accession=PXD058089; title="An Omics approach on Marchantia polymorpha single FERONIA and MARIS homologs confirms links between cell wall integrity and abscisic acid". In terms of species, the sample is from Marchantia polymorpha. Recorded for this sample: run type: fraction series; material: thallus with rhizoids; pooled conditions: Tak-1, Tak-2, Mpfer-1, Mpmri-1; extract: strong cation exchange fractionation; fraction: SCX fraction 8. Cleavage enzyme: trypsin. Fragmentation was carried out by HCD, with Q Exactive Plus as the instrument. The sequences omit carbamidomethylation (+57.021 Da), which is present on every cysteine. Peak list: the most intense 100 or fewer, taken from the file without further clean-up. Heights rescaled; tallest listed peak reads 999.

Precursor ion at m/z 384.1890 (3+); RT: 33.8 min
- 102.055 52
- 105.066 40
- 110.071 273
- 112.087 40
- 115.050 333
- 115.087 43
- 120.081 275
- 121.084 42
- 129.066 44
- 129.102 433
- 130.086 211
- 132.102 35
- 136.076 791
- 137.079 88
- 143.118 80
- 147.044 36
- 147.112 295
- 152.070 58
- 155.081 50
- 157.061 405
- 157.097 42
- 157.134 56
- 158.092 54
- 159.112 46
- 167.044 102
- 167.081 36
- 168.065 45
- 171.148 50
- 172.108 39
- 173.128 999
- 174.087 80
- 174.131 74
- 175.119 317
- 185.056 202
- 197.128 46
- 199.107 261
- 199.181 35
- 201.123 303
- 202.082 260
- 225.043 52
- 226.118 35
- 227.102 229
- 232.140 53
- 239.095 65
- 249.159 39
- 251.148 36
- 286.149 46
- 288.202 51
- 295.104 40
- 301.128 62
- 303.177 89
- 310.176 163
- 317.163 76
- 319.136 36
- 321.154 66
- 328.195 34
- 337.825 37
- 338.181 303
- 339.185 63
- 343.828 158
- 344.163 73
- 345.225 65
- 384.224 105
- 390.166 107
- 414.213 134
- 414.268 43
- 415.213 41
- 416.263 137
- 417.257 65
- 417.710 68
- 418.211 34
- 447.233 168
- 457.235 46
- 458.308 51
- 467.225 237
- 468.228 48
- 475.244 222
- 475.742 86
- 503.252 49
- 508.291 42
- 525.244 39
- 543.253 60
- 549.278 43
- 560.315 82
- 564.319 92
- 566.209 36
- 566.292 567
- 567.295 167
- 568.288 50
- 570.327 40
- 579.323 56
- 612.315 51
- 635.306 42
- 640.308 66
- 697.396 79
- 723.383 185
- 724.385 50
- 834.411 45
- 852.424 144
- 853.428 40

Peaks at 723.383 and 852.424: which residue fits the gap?
Peak-to-peak difference 129.041; matches glutamate (E), residue mass 129.043.

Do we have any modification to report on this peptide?
None to report.

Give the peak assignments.
147.112 is y1; 310.176 is y2; 447.233 is y3; 560.315 is y4; 723.383 is y5; 852.424 is y6; 475.244 is y7²⁺; 317.163 is y7³⁺; 202.082 is b2; 129.102 is y1-H2O; 130.086 is y1-NH3; 834.411 is y6-H2O; 417.710 is y6-H2O²⁺; 185.056 is b2-NH3; 174.087 is a2; 390.166 is int. PEY; 414.213 is int. YLH; 503.252 is int. PEYL; 543.253 is int. EYLH; 640.308 is int. PEYLH; 102.055 is Imm-E; 110.071 is Imm-H; 136.076 is Imm-Y; 137.079 is Imm-Y iso1; 415.213 is int. YLH iso1; 418.211 is y6-H2O²⁺ iso1; 475.742 is y7²⁺ iso1; 724.385 is y5 iso1; 853.428 is y6 iso1

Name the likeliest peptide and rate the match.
{"SNPEYLHYK": "high, 99%"}